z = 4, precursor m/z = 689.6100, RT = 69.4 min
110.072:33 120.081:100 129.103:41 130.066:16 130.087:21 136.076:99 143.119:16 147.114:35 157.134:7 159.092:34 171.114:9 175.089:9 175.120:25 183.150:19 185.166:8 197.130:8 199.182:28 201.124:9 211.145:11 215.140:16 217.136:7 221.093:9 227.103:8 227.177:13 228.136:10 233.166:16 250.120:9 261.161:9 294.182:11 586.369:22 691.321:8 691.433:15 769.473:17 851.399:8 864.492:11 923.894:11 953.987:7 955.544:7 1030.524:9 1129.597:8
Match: YGLNYVYVWHAITGYWGGVRPGVK (confidence 60%)
Measured neutral mass: 2754.411 Da
Annotated peaks: 110.072 immonium H; 129.103 y1-18; 130.087 y1-17; 136.076 immonium Y; 147.114 y1; 159.092 immonium W; 221.093 b2; 769.473 y8; 955.544 y9

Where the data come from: The peptides come from proteins digested with trypsin. Peptide fragmentation: HCD.